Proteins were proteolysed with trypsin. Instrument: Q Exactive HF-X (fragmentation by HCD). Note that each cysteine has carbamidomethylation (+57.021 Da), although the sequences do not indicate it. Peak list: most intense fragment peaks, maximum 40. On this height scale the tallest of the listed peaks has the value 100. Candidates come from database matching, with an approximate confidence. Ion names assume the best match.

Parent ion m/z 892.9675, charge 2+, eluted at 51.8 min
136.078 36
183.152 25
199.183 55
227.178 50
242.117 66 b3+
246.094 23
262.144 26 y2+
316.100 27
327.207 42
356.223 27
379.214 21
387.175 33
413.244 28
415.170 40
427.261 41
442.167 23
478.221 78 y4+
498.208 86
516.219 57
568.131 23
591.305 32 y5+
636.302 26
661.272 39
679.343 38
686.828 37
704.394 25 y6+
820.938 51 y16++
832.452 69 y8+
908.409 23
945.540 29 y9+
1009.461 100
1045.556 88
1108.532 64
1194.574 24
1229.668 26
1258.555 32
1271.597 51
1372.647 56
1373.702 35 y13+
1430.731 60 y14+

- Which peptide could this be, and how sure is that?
  SGPLGGDQQIGALISEDK (confident)

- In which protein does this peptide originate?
  Methylglyoxal synthase (mgsA, A0A4R9CJ63, Carnobacterium divergens), residues 54 to 71; number of other genes with the same peptide: 1.

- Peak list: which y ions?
  y2, y4, y5, y6, y8, y9, y13, y14 and y16.